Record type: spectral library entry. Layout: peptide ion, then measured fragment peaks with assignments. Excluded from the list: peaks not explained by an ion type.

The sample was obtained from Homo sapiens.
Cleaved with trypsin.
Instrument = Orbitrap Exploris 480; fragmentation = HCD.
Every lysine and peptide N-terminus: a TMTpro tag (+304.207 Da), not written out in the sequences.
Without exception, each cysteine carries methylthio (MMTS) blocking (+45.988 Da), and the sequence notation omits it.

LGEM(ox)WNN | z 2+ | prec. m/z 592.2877
peak(751.398, 225) b4 | peak(687.399, 176) b4-CH4SO | peak(604.363, 908) b3 | peak(586.354, 19) b3-H2O | peak(576.368, 165) a3 | peak(475.320, 258) b2 | peak(418.299, 343) b1 | peak(416.156, 25) y3-NH3 | peak(390.304, 135) a1 | peak(334.122, 14) internal M(ox)W |
peak(334.108, 49) internal GEM(ox) | peak(316.096, 35) internal GEM(ox)-H2O | peak(306.128, 14) internal M(ox)W-CO | peak(305.215, 170) whole tag | peak(301.130, 22) internal WN | peak(277.086, 38) internal EM(ox) | peak(247.104, 65) y2 | peak(230.077, 133) y2-NH3 | peak(187.072, 29) internal GE | peak(159.092, 999) immonium W
Confidence in the match: 0.90

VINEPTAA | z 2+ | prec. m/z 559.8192
peak(940.536, 26) b6-H2O | peak(760.453, 618) b4 | peak(743.426, 104) b4-NH3 | peak(732.458, 202) a4 | peak(631.410, 762) b3 | peak(603.415, 71) a3 | peak(517.367, 527) b2 | peak(489.373, 63) a2 | peak(404.283, 999) b1 | peak(376.288, 278) a1 |
peak(359.193, 84) y4 | peak(305.215, 310) whole tag | peak(270.146, 28) internal PTA | peak(262.140, 37) y3 | peak(252.135, 117) internal PTA-H2O | peak(244.130, 35) y3-H2O | peak(244.093, 71) internal NE | peak(228.135, 64) internal IN | peak(226.083, 56) internal NE-H2O | peak(199.108, 216) internal PT |
peak(181.097, 413) internal PT-H2O | peak(173.092, 74) internal TA | peak(171.113, 238) internal PT-CO | peak(161.092, 173) y2 | peak(155.082, 85) internal TA-H2O | peak(145.097, 60) internal TA-CO
Confidence in the match: 0.98